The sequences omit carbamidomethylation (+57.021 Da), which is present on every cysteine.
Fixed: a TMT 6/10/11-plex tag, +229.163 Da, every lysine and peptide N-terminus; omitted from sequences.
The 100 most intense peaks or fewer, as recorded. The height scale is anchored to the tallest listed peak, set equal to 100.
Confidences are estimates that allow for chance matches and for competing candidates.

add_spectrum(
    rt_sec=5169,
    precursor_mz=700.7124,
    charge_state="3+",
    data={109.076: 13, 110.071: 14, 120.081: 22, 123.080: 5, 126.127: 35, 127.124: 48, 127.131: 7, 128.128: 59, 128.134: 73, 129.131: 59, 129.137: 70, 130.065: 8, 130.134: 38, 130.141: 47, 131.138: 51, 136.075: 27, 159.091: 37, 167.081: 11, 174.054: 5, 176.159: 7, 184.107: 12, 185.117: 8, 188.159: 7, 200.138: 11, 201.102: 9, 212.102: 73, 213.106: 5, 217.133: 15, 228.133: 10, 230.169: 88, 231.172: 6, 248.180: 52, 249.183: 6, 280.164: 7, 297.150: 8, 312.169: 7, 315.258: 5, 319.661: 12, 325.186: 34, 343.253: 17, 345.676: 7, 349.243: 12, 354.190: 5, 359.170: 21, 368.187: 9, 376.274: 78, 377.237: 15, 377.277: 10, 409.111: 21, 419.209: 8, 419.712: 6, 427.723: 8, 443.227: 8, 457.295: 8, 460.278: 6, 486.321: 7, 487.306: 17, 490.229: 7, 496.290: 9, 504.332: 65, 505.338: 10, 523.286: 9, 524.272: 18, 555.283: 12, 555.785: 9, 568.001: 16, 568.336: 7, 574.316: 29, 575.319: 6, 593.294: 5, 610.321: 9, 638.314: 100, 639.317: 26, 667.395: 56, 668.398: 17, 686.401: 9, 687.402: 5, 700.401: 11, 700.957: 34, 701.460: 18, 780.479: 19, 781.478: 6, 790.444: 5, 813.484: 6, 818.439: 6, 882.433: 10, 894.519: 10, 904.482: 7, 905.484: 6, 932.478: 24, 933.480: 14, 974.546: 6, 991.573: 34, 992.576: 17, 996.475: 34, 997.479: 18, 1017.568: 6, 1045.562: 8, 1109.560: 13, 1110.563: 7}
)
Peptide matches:
#1 FM(ox)NPFNLPNLYQK: almost certain
Mods: oxidation on M2 | Monoisotopic mass: 2099.1280 Da | Intensity explained: 69% | Bond coverage: 11 of 12 | Source protein: Stress-induced-phosphoprotein 1 (Stip1, Q60864) | Position in protein: 124-136 | Protein's organism: Mus musculus | Measured neutral mass: 2099.115 Da
Peaks accounted for: 120.081 [F immonium], 126.127 [tag reporter], 127.124 [tag reporter], 127.131 [tag reporter], 128.128 [tag reporter], 128.134 [tag reporter], 129.131 [tag reporter], 129.137 [tag reporter], 130.134 [tag reporter], 130.141 [tag reporter], 131.138 [tag reporter], 136.075 [Y immonium], 230.169 [cleaved tag], 231.172 [cleaved tag isotope], 325.186 [internal-NLP], 349.243 [a1], 359.170 [internal-NPF], 376.274 [y1], 377.237 [b1], 377.277 [y1 isotope], 486.321 [y2-18], 487.306 [y2-17], 496.290 [y6(2+)], 504.332 [y2], 505.338 [y2 isotope], 524.272 [b2], 574.316 [b3-64], 575.319 [b3-64 isotope], 610.321 [a3], 638.314 [b3], 639.317 [b3 isotope], 667.395 [y3], 668.398 [y3 isotope], 780.479 [y4], 781.478 [y4 isotope], 818.439 [b5-64], 882.433 [b5], 894.519 [y5], 932.478 [b6-64], 933.480 [b6-64 isotope], 974.546 [y6-17], 991.573 [y6], 992.576 [y6 isotope], 996.475 [b6], 997.479 [b6 isotope], 1045.562 [b7-64], 1109.560 [b7], 1110.563 [b7 isotope]

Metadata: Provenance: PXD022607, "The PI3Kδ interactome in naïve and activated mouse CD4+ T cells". Taxonomy: Mus musculus. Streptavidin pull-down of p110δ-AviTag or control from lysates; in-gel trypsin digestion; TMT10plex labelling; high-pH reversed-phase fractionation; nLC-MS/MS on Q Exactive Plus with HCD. The sample: material: CD4+ T cell blasts; extract: streptavidin affinity purification; mixed: p110δ-AviTag vs control pull-down, unstimulated vs TCR-stimulated. The protease here was trypsin. Which instrument and fragmentation? Q Exactive Plus and HCD.